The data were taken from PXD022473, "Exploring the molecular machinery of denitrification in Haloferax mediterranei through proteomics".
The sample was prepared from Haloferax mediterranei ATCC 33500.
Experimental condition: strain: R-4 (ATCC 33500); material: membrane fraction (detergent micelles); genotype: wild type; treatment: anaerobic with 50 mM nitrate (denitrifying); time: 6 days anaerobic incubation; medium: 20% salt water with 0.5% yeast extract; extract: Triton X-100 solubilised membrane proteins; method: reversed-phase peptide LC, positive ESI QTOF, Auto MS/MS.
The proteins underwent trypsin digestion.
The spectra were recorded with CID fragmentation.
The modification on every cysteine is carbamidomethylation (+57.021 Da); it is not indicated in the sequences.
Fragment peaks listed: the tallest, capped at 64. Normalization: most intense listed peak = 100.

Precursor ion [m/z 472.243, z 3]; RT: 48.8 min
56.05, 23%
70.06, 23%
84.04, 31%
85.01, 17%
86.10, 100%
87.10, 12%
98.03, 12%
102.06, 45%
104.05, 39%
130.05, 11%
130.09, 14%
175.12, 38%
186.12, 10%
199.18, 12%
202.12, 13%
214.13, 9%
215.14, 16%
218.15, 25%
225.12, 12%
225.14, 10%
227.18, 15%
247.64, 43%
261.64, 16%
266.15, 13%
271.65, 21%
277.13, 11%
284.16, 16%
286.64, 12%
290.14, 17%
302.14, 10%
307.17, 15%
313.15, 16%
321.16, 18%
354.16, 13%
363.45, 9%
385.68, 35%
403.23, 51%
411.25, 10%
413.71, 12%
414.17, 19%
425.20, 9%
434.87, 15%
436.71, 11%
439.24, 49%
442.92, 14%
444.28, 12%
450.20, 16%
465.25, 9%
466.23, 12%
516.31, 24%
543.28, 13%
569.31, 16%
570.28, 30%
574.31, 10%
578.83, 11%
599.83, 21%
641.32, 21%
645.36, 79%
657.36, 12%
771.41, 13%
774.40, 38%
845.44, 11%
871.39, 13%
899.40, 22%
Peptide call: GRPQMAEEILDR
Confidence: 99%
Close rivals: none
Calculated monoisotopic mass: 1413.7034 Da
Share of listed intensity explained: 56%
Protein: Uncharacterized protein (HFX_1292, I3R444)
Protein's organism: Haloferax mediterranei
Measured neutral mass: 1413.707 Da
Matched peaks: 175.12 = y1 | 290.14 = y2 | 403.23 = y3 | 202.12 = y3^2+ | 516.31 = y4 | 645.36 = y5 | 774.40 = y6 | 845.44 = y7 | 214.13 = b2 | 439.24 = b4 | 570.28 = b5 | 641.32 = b6 | 321.16 = b6^2+ | 385.68 = b7^2+ | 899.40 = b8 | 450.20 = b8^2+ | 277.13 = b5-NH3^2+ | 411.25 = a4 | 466.23 = p-H2O^3+ | 70.06 = immonium P | 84.04 = immonium E-H2O | 86.10 = immonium L/I | 102.06 = immonium E | 104.05 = immonium M